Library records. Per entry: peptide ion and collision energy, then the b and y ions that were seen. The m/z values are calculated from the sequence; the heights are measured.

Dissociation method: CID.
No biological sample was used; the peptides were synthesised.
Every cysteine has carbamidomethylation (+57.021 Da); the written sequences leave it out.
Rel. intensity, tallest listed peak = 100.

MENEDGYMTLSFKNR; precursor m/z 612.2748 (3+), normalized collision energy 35
175.119	1	y(1)
209.132	1	y(3)^2
261.090	9	b(2)
282.666	1	y(4)^2
289.162	1	y(2)
326.182	1	y(5)^2
375.133	2	b(3)
382.724	1	y(6)^2
417.257	1	y(3)
433.248	2	y(7)^2
498.768	2	y(8)^2
504.176	2	b(4)
564.325	1	y(4)
580.300	2	y(9)^2
608.811	1	y(10)^2
619.203	1	b(5)
651.357	3	y(5)
666.324	17	y(11)^2
676.224	1	b(6)
730.846	13	y(12)^2
764.441	1	y(6)
773.831	1	b(13)^2
787.867	100	y(13)^2
830.853	1	b(14)^2
839.288	1	b(7)
852.388	32	y(14)^2
865.489	1	y(7)
970.328	1	b(8)
996.530	1	y(8)
1071.376	1	b(9)
1159.593	1	y(9)
1184.460	1	b(10)
1216.614	1	y(10)
1331.641	1	y(11)
1418.560	1	b(12)

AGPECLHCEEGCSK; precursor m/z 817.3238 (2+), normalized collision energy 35
234.145	1	y(2)
355.161	3	b(4)
383.171	1	b(7)^2
394.175	4	y(3)
451.197	21	y(4)
463.186	1	b(8)^2
503.689	2	y(8)^2
515.192	3	b(5)
527.708	1	b(9)^2
560.232	1	y(9)^2
580.240	18	y(5)
592.229	2	b(10)^2
620.740	2	b(11)^2
628.276	8	b(6)
640.247	15	y(10)^2
700.755	2	b(12)^2
704.768	1	y(11)^2
709.282	14	y(6)
744.271	9	b(13)^2
753.294	100	y(12)^2
765.335	35	b(7)
781.805	27	y(13)^2
869.313	54	y(7)
925.365	12	b(8)
1006.372	75	y(8)
1054.408	18	b(9)
1119.456	25	y(9)
1183.451	28	b(10)
1240.472	7	b(11)
1279.486	18	y(10)
1400.503	10	b(12)
1408.529	3	y(11)
1487.535	4	b(13)
1505.582	3	y(12)
1562.603	1	y(13)

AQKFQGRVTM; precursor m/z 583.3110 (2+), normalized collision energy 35
200.103	12	b(2)
251.106	5	y(2)
282.152	1	y(5)^2
302.166	1	b(5)^2
328.198	6	b(3)
346.181	1	y(6)^2
350.174	3	y(3)
408.727	5	b(7)^2
458.262	15	b(8)^2
475.266	26	b(4)
483.763	100	y(8)^2
506.276	6	y(4)
508.785	32	b(9)^2
547.792	10	y(9)^2
563.297	28	y(5)
603.325	6	b(5)
660.346	1	b(6)
691.356	32	y(6)
816.448	9	b(7)
838.424	70	y(7)
915.516	8	b(8)
966.519	23	y(8)
1016.564	2	b(9)

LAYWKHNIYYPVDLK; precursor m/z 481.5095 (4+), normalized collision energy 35
147.113	1	y(1)
185.128	2	b(2)
188.116	1	y(3)^2
237.650	1	y(4)^2
260.197	13	y(2)
267.147	1	b(6)^3
286.176	23	y(5)^2
305.161	1	b(7)^3
331.687	1	b(5)^2
342.855	3	b(8)^3
348.192	1	b(3)
367.708	3	y(6)^2
375.224	28	y(3)
397.210	9	b(9)^3
400.216	1	b(6)^2
421.224	1	y(10)^3
449.239	3	y(7)^2
451.564	40	b(10)^3
457.238	1	b(7)^2
474.292	9	y(4)
505.781	1	y(8)^2
513.780	1	b(8)^2
516.938	7	b(12)^3
525.949	1	y(12)^3
534.271	1	b(4)
562.803	1	y(9)^2
571.345	43	y(5)
580.303	9	y(13)^3
592.975	1	b(14)^3
595.311	28	b(9)^2
631.332	1	y(10)^2
676.843	100	b(10)^2
695.380	1	y(11)^2
725.369	7	b(11)^2
734.408	3	y(6)
774.904	1	b(12)^2
788.420	1	y(12)^2
799.425	1	b(6)
832.417	1	b(13)^2
897.472	1	y(7)
913.468	1	b(7)
1026.552	1	b(8)

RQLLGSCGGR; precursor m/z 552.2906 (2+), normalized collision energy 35
175.119	12	y(1)
232.140	2	y(2)
284.682	1	b(5)^2
285.167	9	b(2)
289.162	9	y(3)
297.127	1	y(6)^2
328.198	1	b(6)^2
398.251	16	b(3)
408.213	1	b(7)^2
410.211	2	y(8)^2
449.193	9	y(4)
465.235	11	b(9)^2
474.240	3	y(9)^2
511.335	50	b(4)
536.225	13	y(5)
568.357	16	b(5)
593.246	31	y(6)
655.389	22	b(6)
706.330	33	y(7)
815.419	24	b(7)
819.414	54	y(8)
872.441	19	b(8)
929.462	50	b(9)
947.473	100	y(9)